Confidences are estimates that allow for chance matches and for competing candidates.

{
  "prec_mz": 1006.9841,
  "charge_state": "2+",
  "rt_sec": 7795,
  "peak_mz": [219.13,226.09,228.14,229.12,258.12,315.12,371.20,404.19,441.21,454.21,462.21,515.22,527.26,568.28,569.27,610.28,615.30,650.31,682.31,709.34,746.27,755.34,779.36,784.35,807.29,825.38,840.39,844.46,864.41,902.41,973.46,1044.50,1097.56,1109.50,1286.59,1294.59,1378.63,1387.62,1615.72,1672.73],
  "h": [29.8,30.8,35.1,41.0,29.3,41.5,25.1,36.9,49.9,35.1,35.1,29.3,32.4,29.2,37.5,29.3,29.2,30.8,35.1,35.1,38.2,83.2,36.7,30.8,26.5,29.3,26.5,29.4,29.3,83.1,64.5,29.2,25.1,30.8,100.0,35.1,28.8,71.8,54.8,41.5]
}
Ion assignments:
m/z 404.19: NAAF internal
m/z 441.21: y3+
m/z 569.27: y4+
m/z 755.34: y6+
m/z 902.41: y7+
m/z 973.46: y8+
m/z 1044.50: y9+
m/z 1286.59: y12+
m/z 1387.62: y13+
m/z 1615.72: y15+
m/z 1672.73: y16+
Proposed peptide: IGVAGPMTGANAAFGEQYMK
Confidence: secure, 99%
Close rivals: none
Chemical formula: C88H137N23O27S2
Mass error: +2.0 ppm
Share of listed intensity explained: 41%
Cleavages seen: 10 of 19
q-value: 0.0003
Order not fixed by the main ion series: I1-A4, P6-M7, G9-N11, G15-E16, Y18-K20

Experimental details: The sample: organism: marine sediment microbial community; material: marine sediment proteome. Digestion was done with trypsin. Instrument used: TripleTOF 5600.